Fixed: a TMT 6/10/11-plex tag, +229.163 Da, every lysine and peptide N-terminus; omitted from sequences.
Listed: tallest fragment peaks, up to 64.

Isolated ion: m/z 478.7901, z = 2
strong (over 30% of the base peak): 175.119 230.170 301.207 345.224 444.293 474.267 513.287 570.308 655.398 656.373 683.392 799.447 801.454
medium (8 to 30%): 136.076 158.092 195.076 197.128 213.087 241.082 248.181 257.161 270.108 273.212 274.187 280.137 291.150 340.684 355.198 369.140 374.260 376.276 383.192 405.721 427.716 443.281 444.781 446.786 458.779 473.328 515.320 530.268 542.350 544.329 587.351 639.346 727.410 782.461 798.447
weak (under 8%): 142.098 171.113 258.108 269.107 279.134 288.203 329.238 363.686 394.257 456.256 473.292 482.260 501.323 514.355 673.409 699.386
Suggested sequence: APDGLVR
Certainty: very strong
Not ruled out: none
Modified residues: only the fixed ones
Chemical formula: C39[13C]4H74N11[15N]O12
Calculated monoisotopic mass: 955.5654 Da
Share of listed intensity explained: 54%
Backbone bonds with an ion: 5 of 6
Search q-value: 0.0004
Species: Drosophila melanogaster
Neutral mass: 955.566 Da
Order not shown by the fragments: P2-D3
Assigned peaks: 175.119 -> y1 | 274.187 -> y2 | 444.293 -> y4 | 656.373 -> y6 | 301.207 -> b1 | 513.287 -> b3 | 570.308 -> b4 | 683.392 -> b5 | 782.461 -> b6 | 158.092 -> y1-NH3 | 257.161 -> y2-NH3 | 639.346 -> y6-NH3 | 273.212 -> a1 | 655.398 -> a5 | 171.113 -> internal GL | 213.087 -> internal PD | 270.108 -> internal PDG | 383.192 -> internal PDGL | 482.260 -> internal PDGLV | 230.170 -> cleaved tag

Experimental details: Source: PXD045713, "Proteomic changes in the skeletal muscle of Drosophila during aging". Sample organism: Drosophila melanogaster. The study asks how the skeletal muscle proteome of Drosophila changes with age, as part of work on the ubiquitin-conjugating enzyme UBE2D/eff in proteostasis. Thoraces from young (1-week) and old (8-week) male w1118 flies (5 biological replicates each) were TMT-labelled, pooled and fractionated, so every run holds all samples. Experimental condition: run type: fraction series; strain: w1118; material: thorax (skeletal muscle), male; mixed conditions: age 1 week and 8 weeks; fraction: 12. Protease for the digest: trypsin. Mass spectrometer Orbitrap Fusion, fragmentation HCD.